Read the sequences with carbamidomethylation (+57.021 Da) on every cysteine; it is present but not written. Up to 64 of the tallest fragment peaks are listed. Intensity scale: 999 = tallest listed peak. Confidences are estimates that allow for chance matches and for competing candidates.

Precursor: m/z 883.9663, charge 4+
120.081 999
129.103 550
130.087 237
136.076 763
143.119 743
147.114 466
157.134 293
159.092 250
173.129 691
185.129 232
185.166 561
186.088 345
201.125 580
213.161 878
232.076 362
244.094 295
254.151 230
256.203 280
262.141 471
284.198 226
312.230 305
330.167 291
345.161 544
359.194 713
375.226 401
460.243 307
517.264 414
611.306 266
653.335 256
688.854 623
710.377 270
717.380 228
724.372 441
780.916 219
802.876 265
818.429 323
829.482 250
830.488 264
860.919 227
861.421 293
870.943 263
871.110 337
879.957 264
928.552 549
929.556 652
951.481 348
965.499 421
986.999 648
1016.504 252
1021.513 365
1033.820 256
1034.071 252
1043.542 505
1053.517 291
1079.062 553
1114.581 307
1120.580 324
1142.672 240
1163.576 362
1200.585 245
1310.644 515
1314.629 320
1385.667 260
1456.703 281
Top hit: GDAVLVHAGSGGVGQAAIAIALHAGCDVFTTVGTPDK 90%
Chemical formula: C153H246N44O50S
Calculated monoisotopic mass: 3531.7780 Da
Error: +16.4 ppm
Share of listed intensity explained: 43%
Bonds covered: 17 of 36
Source protein: Fatty acid synthase (A0A8R2R2F9)
Taxon: Bombyx mori
Observed mass: 3531.836 Da
Order taken from the database: G1-A3, V4-G12, G14-Q15, I20-L22, H23-V28, T31-V32
Interpreted peaks: 120.081 imm. F, 129.103 y1-H2O, 130.087 y1-NH3, 147.114 y1, 244.094 b3, 262.141 y2, 284.198 internal AVL, 312.230 internal VLV, 359.194 y3, 460.243 y4, 517.264 y5, 653.335 b15(2+), 688.854 b16(2+), 717.380 y7, 724.372 b17(2+), 780.916 b18(2+), 802.876 y15(2+), 818.429 y8, 951.481 y18(2+), 965.499 y9, 986.999 y19(2+), 1021.513 b12, 1043.542 y20(2+), 1079.062 y21(2+), 1114.581 y22(2+), 1120.580 b13
Likely interfering peptide: SLEYESQGQGSIVQNVVNNLIIDK (3+), giving 201.125 b2, 330.167 b3, 375.226 y3, 829.482 y7, 928.552 y8

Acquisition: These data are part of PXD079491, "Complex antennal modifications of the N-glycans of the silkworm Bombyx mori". The sample was obtained from Bombyx mori. Sample details: extract: HILIC glycopeptide enrichment, trypsin in-solution digest. Digest: trypsin. Fragmentation by HCD; spectra measured on Q Exactive HF.